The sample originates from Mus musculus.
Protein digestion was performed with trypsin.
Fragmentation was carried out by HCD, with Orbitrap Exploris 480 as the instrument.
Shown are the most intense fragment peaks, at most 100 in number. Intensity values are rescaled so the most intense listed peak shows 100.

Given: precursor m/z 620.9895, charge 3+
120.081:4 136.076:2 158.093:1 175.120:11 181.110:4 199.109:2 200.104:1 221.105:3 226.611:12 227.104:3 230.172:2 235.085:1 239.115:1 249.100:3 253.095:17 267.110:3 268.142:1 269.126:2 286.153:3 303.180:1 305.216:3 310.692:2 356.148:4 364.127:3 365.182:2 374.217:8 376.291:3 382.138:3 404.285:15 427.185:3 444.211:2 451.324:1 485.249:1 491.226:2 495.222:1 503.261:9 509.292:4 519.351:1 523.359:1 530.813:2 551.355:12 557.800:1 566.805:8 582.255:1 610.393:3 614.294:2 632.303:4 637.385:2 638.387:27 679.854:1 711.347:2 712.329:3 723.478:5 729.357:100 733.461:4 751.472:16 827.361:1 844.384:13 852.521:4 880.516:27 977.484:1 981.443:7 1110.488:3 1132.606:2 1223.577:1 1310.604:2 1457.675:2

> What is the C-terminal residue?
R, arginine.

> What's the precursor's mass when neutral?
Taking the proton mass 1.00728 off the m/z and then multiplying by 3 gives 1859.947 Da.

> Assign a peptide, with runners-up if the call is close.
[TMTpro]-VFSLEHDPEEAQR (secure)

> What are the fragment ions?
175.12 -> y1; 303.18 -> y2; 374.22 -> y3; 503.26 -> y4; 632.30 -> y5; 729.36 -> y6; 365.18 -> y6^2+; 844.38 -> y7; 981.44 -> y8; 491.23 -> y8^2+; 1110.49 -> y9; 1223.58 -> y10; 1310.60 -> y11; 1457.68 -> y12; 404.29 -> b1; 551.36 -> b2; 638.39 -> b3; 751.47 -> b4; 880.52 -> b5; 509.29 -> b6^2+; 1132.61 -> b7; 566.81 -> b7^2+; 679.85 -> b9^2+; 158.09 -> y1-17; 286.15 -> y2-17; 485.25 -> y4-18; 614.29 -> y5-18; 711.35 -> y6-18; 712.33 -> y6-17; 827.36 -> y7-17; 733.46 -> b4-18; 557.80 -> b7-18^2+; 376.29 -> a1; 523.36 -> a2; 610.39 -> a3; 723.48 -> a4; 852.52 -> a5; 199.11 -> int(PE-28); 200.10 -> int(AQ); 227.10 -> int(PE); 239.12 -> int(EH-28); 249.10 -> int(EH-18); 253.10 -> int(HD); 267.11 -> int(EH); 356.15 -> int(PEE); 364.13 -> int(EHD-18); 382.14 -> int(EHD); 427.19 -> int(PEEA); 495.22 -> int(LEHD); 120.08 -> Imm-F; 305.22 -> cleaved tag

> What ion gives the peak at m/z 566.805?
What appears at m/z 566.805 is b7^2+, namely the first 7 residues (VFSLEHD), charge 2+.

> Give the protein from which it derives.
PH domain leucine-rich repeat-containing protein phosphatase 2 (Phlpp2, Q8BXA7), residues 914 to 926.

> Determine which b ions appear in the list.
b1, b2, b3, b4, b5, b6, b7 and b9.

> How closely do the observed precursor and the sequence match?
Error in ppm: +6.9 (calculated m/z 620.9852).